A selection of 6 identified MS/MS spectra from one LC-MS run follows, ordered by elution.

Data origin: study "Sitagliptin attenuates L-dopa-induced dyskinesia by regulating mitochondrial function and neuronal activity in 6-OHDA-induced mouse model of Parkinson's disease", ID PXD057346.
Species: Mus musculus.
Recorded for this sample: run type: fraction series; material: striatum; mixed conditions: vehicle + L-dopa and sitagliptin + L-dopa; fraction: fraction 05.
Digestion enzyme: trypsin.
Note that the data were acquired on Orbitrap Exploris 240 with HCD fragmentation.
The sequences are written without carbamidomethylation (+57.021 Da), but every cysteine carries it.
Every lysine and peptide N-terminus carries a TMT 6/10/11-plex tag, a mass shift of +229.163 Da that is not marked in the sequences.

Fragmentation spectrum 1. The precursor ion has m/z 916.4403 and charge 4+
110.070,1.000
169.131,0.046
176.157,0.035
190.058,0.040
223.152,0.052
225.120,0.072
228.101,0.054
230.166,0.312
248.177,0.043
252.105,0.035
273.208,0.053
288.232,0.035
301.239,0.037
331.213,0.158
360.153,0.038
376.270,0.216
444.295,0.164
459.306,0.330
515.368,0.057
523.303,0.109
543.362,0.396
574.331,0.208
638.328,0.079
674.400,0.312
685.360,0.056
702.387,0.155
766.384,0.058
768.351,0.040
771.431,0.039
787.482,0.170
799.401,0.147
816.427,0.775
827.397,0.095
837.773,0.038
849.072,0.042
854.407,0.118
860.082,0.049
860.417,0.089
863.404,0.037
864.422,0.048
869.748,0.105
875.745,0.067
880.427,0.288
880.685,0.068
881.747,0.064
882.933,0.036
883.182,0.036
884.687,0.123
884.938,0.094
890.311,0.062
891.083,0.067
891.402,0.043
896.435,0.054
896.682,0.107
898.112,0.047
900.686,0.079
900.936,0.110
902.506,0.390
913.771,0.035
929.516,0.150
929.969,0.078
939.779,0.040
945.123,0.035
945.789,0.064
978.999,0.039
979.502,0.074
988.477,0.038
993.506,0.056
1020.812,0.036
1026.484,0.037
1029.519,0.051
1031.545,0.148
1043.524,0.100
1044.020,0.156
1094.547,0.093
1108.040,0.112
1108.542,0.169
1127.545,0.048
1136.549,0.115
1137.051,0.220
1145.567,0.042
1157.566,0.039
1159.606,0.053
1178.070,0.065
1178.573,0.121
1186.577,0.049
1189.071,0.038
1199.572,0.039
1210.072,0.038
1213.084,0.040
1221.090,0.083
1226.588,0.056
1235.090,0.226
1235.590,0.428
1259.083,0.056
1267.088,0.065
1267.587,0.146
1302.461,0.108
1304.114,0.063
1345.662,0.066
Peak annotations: 110.070 (immonium H), 230.166 (tag ion), 331.213 (b1+), 360.153 (internal MLD), 376.270 (y1+), 444.295 (b2+), 459.306 (y2-CH4SO+), 515.368 (a3+), 523.303 (y2+), 543.362 (b3+), 574.331 (y3-CH4SO+), 638.328 (y3+), 674.400 (b4+), 702.387 (y4-CH4SO+), 766.384 (y4+), 787.482 (b5+), 816.427 (y5-CH4SO+), 863.404 (y5-NH3+), 880.427 (y5+), 902.506 (b6+), 929.516 (y6-CH4SO+), 978.999 (b15++), 979.502 (b15++ iso1), 993.506 (y6+), 1031.545 (b7+), 1043.524 (b16++), 1044.020 (b16++ iso1), 1108.040 (b17++), 1108.542 (b17++ iso1), 1127.545 (b18-H2O++), 1136.549 (b18++), 1137.051 (b18++ iso1), 1159.606 (b8+), 1210.072 (b19++), 1226.588 (y8-H2O+), 1267.088 (b20++), 1267.587 (b20++ iso1), 1345.662 (b10+)
Putative peptide: TLVMLDEQGEQLDRVEEGM[Oxidation]NHINQDM[Oxidation]K
Assignment confidence: very strong
Modifications: oxidation on M19 and oxidation on M26
Elemental formula: C146[13C]8H254N40[15N]2O54S3
Theoretical neutral mass: 3661.7792 Da
Mass error: -12.8 ppm
Backbone bonds with an ion: 21 of 26
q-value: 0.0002
Measured neutral mass: 3661.732 Da

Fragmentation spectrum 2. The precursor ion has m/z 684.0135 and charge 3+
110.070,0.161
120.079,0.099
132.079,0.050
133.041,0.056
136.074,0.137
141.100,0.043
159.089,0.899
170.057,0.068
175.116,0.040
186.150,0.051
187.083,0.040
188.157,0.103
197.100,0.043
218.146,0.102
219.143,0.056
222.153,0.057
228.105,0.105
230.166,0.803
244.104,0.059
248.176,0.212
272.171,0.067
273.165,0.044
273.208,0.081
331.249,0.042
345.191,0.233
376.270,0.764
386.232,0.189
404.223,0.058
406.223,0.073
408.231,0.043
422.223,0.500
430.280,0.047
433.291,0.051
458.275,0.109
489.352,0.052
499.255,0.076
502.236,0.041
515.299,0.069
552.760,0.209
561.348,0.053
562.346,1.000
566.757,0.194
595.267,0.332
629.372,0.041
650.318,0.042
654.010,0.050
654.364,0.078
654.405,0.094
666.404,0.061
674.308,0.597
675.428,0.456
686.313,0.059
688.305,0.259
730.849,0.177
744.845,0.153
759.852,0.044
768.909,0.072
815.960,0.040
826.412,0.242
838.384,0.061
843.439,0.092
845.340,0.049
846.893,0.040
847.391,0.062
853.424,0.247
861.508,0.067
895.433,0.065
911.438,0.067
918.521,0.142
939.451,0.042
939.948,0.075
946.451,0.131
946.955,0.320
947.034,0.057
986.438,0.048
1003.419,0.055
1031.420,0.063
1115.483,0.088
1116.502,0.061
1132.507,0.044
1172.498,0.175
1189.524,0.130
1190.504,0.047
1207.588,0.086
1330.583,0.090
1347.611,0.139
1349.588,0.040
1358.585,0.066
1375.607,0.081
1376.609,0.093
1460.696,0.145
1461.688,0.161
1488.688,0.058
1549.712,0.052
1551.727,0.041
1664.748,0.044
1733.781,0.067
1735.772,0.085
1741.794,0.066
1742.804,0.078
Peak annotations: 133.041 (immonium C(cam)), 159.089 (immonium W), 230.166 (tag ion), 244.104 (internal GW), 273.165 (y2-NH3++), 345.191 (b1+), 376.270 (y1+), 422.223 (b6++), 430.280 (a2+), 458.275 (b2+), 502.236 (b7++), 515.299 (b3+), 562.346 (y2+), 566.757 (b8++), 595.267 (b9++), 654.364 (b4-NH3+), 675.428 (y3+), 688.305 (b10++), 744.845 (b11++), 759.852 (y10-NH3++), 826.412 (b6-NH3+), 843.439 (b6+), 853.424 (y12++), 861.508 (y4+), 918.521 (y5+), 986.438 (b7-NH3+), 1115.483 (b8-NH3+), 1132.507 (b8+), 1172.498 (b9-NH3+), 1189.524 (b9+), 1207.588 (y7+), 1347.611 (a10+), 1358.585 (b10-NH3+), 1375.607 (b10+), 1376.609 (b10+ iso1), 1460.696 (a11+), 1461.688 (a11+ iso1), 1488.688 (b11+)
Putative peptide: DLGRGDCEGWLWK
Assignment confidence: very strong
Modifications: only the fixed ones
Elemental formula: C86[13C]8H142N22[15N]2O25S
Theoretical neutral mass: 2049.0508 Da
Mass error: -15.6 ppm
Backbone bonds with an ion: 10 of 12
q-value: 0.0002
Measured neutral mass: 2049.019 Da

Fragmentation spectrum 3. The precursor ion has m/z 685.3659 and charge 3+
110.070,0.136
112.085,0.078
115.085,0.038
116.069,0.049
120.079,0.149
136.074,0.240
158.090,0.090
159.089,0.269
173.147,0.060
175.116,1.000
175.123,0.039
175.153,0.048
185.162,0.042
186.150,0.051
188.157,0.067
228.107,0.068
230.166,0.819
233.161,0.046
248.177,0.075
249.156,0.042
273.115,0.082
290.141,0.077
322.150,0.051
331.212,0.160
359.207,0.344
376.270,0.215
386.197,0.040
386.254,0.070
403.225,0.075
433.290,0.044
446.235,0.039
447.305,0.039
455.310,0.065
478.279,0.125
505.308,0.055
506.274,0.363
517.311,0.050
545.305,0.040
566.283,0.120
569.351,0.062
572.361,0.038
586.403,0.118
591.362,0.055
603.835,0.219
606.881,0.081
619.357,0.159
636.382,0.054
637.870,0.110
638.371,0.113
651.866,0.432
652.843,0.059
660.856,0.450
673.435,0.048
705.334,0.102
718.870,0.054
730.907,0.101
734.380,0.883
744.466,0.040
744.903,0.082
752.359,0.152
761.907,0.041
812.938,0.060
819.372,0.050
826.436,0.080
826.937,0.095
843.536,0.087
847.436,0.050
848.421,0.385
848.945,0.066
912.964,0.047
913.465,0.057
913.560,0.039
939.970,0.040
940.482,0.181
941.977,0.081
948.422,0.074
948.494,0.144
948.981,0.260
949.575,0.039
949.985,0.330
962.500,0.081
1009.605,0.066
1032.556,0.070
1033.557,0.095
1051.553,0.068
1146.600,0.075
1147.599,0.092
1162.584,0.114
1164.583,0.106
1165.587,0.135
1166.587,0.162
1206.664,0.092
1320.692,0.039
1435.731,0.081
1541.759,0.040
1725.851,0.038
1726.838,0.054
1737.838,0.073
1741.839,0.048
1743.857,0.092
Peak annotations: 112.085 (immonium R-NH3), 120.079 (immonium F), 136.074 (immonium Y), 158.090 (y1-NH3+), 159.089 (immonium W), 175.116 (y1+), 230.166 (tag ion), 273.115 (y2-NH3+), 290.141 (y2+), 331.212 (a1+), 359.207 (b1+), 386.197 (y3-NH3+), 403.225 (y3+), 455.310 (internal PK), 478.279 (a2+), 506.274 (b2+), 566.283 (y4+), 569.351 (internal NPK), 591.362 (a3+), 603.835 (y7++), 619.357 (b3+), 651.866 (b7++), 660.856 (y8++), 734.380 (b4+), 744.903 (b8++), 752.359 (y5+), 826.436 (b9++), 826.937 (b9++ iso1), 848.421 (b5+), 940.482 (b11++), 1032.556 (internal PKWYID), 1206.664 (y7+), 1435.731 (y9+)
Putative peptide: EFIDNPKWYIDR
Assignment confidence: very strong
Modifications: only the fixed ones
Elemental formula: C91[13C]8H146N20[15N]2O25
Theoretical neutral mass: 2053.1039 Da
Mass error: -13.6 ppm
Backbone bonds with an ion: 10 of 11
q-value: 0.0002
Measured neutral mass: 2053.076 Da

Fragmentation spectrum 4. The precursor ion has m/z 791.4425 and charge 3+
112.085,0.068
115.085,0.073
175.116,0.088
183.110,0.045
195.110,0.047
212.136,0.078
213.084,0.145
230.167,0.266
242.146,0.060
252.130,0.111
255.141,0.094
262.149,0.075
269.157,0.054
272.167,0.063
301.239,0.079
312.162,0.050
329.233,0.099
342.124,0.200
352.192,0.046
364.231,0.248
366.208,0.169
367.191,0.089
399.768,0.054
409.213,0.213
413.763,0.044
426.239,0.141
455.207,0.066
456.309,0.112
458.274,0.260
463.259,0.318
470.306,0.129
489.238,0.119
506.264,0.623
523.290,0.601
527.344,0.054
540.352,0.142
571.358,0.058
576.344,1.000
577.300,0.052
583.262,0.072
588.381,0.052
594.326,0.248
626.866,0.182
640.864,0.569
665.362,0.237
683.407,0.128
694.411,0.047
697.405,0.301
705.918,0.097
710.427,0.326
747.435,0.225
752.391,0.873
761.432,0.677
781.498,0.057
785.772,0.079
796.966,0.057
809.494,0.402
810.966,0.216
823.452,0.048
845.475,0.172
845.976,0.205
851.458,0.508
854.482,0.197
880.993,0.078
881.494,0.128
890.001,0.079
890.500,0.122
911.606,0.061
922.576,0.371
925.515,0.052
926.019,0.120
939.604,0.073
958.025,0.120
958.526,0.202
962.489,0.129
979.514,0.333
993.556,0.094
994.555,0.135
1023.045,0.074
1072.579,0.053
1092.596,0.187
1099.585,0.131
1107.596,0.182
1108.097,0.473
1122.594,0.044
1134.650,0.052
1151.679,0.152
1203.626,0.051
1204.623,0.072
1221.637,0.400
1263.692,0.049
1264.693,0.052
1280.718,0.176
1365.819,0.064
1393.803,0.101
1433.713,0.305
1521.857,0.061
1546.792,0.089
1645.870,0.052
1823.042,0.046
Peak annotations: 112.085 (immonium R-NH3), 175.116 (y1+), 195.110 (internal PP), 213.084 (internal PD), 230.167 (tag ion), 242.146 (internal LQ), 252.130 (internal PPG), 255.141 (y2-NH3+), 262.149 (y5++), 272.167 (y2+), 301.239 (a1+), 312.162 (y3-NH3+), 329.233 (b1+), 342.124 (internal PDE), 364.231 (b4++), 409.213 (y4-NH3+), 413.763 (b5++), 426.239 (y4+), 455.207 (internal LPDE), 458.274 (b2+), 470.306 (b6++), 506.264 (y5-NH3+), 523.290 (y5+), 571.358 (b3+), 576.344 (b8++), 577.300 (y6-NH3+), 583.262 (internal PDELQ), 594.326 (y6+), 640.864 (b9++), 665.362 (y7+), 697.405 (b10++), 710.427 (b4-NH3+), 752.391 (y8+), 761.432 (b11++), 785.772 (p-NH3+++), 809.494 (b5-NH3+), 810.966 (b12++), 845.475 (b13-H2O++), 845.976 (b13-NH3++), 851.458 (y9+), 854.482 (b13++), 880.993 (b14-H2O++), 881.494 (b14-NH3++), 890.001 (b14++), 890.500 (b14++ iso1), 911.606 (a6+), 922.576 (b6-NH3+), 925.515 (b15++), 939.604 (b6+), 958.025 (y18++), 958.526 (y18++ iso1), 962.489 (y10-NH3+), 979.514 (y10+), 1092.596 (y11+), 1134.650 (b8-NH3+), 1151.679 (b8+), 1203.626 (y12-H2O+), 1204.623 (y12-NH3+), 1221.637 (y12+), 1263.692 (b9-NH3+), 1264.693 (b9-NH3+ iso1), 1280.718 (b9+), 1393.803 (b10+), 1433.713 (y14+), 1521.857 (b11+), 1546.792 (y15+), 1645.870 (y16+)
Putative peptide: VELRVLPDELQVSAAPPGPR
Assignment confidence: very strong
Modifications: only the fixed ones
Elemental formula: C103[13C]4H179N28[15N]O31
Theoretical neutral mass: 2371.3426 Da
Mass error: -15.6 ppm
Backbone bonds with an ion: 17 of 19
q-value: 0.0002
Measured neutral mass: 2371.306 Da

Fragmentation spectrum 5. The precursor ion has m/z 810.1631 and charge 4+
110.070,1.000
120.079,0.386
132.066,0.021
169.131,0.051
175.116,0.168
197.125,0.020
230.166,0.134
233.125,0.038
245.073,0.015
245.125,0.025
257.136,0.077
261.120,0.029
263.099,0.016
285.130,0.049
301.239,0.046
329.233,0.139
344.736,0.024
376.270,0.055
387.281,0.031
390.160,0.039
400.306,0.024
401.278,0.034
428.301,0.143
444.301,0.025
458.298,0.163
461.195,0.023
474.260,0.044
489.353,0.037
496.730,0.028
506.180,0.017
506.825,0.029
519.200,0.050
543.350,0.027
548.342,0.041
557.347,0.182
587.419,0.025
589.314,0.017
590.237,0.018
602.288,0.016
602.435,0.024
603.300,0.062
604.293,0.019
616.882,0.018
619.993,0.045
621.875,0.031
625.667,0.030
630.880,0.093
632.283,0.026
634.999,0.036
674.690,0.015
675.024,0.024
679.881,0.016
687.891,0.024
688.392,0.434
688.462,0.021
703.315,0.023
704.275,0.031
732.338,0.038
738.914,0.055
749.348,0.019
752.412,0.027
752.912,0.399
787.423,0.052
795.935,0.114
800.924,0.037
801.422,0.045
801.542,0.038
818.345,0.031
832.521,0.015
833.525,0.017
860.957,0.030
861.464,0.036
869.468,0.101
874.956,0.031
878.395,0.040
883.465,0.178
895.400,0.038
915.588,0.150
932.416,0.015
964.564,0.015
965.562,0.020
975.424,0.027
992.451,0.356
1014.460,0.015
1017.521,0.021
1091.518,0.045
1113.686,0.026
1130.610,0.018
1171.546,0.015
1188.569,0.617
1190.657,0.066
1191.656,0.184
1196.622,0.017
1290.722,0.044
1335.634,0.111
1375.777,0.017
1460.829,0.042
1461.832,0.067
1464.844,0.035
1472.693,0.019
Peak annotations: 110.070 (immonium H), 120.079 (immonium F), 169.131 (internal PV-CO), 175.116 (y1+), 197.125 (internal PV), 230.166 (tag ion), 233.125 (internal PY-CO), 245.073 (internal DE), 245.125 (internal FP), 257.136 (internal FH-CO), 261.120 (internal PY), 263.099 (internal FD), 285.130 (internal FH), 344.736 (b2++), 390.160 (internal PYE), 401.278 (b3++), 458.298 (b4++), 461.195 (internal PTFD), 474.260 (y4+), 496.730 (y8++), 506.180 (internal FDEN), 506.825 (b5++), 519.200 (internal PYEE), 548.342 (b6-H2O++), 557.347 (b6++), 587.419 (b1+), 590.237 (internal PTFDE), 603.300 (y5+), 621.875 (b7-H2O++), 630.880 (b7++), 632.283 (internal PYEEL), 634.999 (b12+++), 679.881 (b8-NH3++), 688.392 (b8++), 688.462 (b2+), 703.315 (internal PYEELA), 704.275 (internal PTFDEN), 732.338 (y6+), 752.912 (b9++), 800.924 (b10-H2O++), 801.422 (b10-NH3++), 801.542 (b3+), 874.956 (b11-NH3++), 883.465 (b11++), 895.400 (y7+), 915.588 (b4+), 975.424 (y8-NH3+), 992.451 (y8+), 1091.518 (y9+), 1113.686 (b6+), 1171.546 (y10-NH3+), 1188.569 (y10+), 1335.634 (y11+), 1375.777 (b8+), 1472.693 (y12+)
Putative peptide: KTLNPTFDENFHFPVPYEELADR
Assignment confidence: very strong
Modifications: only the fixed ones
Elemental formula: C144[13C]8H223N33[15N]2O43
Theoretical neutral mass: 3236.6548 Da
Mass error: -9.7 ppm
Backbone bonds with an ion: 19 of 22
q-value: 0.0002
Measured neutral mass: 3236.623 Da

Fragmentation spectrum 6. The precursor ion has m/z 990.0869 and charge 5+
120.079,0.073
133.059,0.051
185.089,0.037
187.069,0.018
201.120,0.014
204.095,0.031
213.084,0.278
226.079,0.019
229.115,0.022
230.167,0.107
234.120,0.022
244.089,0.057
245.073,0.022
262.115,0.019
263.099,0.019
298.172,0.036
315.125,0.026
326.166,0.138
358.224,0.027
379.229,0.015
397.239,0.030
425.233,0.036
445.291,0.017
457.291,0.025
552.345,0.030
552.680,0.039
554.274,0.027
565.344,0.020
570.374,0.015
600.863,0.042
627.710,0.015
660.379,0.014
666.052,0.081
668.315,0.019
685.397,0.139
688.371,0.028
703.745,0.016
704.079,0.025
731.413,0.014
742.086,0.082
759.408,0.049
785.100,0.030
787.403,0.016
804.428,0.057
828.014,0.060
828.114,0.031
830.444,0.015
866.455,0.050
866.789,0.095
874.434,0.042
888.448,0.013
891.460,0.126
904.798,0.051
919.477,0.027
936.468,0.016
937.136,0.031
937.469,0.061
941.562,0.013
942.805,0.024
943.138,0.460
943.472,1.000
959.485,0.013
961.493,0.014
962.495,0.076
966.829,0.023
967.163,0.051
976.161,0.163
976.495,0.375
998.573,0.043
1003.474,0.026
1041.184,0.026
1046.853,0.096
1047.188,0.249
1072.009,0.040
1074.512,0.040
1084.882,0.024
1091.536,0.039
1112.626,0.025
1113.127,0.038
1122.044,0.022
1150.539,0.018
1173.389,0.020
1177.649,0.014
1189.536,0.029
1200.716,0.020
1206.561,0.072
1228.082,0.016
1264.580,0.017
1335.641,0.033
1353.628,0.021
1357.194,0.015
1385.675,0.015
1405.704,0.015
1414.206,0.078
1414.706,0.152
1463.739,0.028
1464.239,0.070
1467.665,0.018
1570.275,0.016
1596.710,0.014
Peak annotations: 120.079 (immonium F), 133.059 (y1+), 185.089 (internal PD-CO), 187.069 (y2-NH3+), 201.120 (internal LD-CO), 204.095 (y2+), 213.084 (internal PD), 226.079 (internal EN-H2O), 229.115 (internal LD), 230.167 (tag ion), 234.120 (internal NF-CO), 244.089 (internal EN), 245.073 (internal ED), 262.115 (internal NF), 263.099 (internal FD), 315.125 (y3-H2O+), 326.166 (internal PDL), 358.224 (b1+), 425.233 (internal VPDL), 445.291 (internal SK), 457.291 (b2+), 552.345 (b9+++), 552.680 (b9+++ iso1), 554.274 (internal PDLVE), 565.344 (b6++), 570.374 (b3+), 600.863 (b7++), 627.710 (b11+++), 666.052 (b12+++), 668.315 (y10-H2O++), 685.397 (b4+), 688.371 (internal SKNE), 703.745 (b13+++), 704.079 (b13+++ iso1), 742.086 (b14+++), 785.100 (b15+++), 787.403 (y5-NH3+), 804.428 (y5+), 828.014 (b9++), 828.114 (b16+++), 866.455 (b17+++), 866.789 (b17+++ iso1), 874.434 (y6-NH3+), 891.460 (y6+), 904.798 (b18+++), 943.138 (b19+++), 943.472 (b19+++ iso1), 962.495 (y7+), 976.161 (b20+++), 976.495 (b20+++ iso1), 998.573 (b12++), 1046.853 (b22+++), 1047.188 (b22+++ iso1), 1074.512 (y8-NH3+), 1091.536 (y8+), 1112.626 (b14++), 1113.127 (b14++ iso1), 1189.536 (y9-NH3+), 1200.716 (b7+), 1206.561 (y9+), 1353.628 (y10+), 1405.704 (b19-NH3++), 1414.206 (b19++), 1414.706 (b19++ iso1), 1463.739 (b20++), 1464.239 (b20++ iso1), 1467.665 (y11+), 1596.710 (y12+)
Putative peptide: QVLDSKAPKPEDIDEEDDDVPDLVENFDEASKNEAN
Assignment confidence: very strong
Modifications: only the fixed ones
Elemental formula: C201[13C]16H341N47[15N]4O79
Theoretical neutral mass: 4945.4652 Da
Mass error: -13.5 ppm
Backbone bonds with an ion: 28 of 35
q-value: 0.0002
Measured neutral mass: 4945.398 Da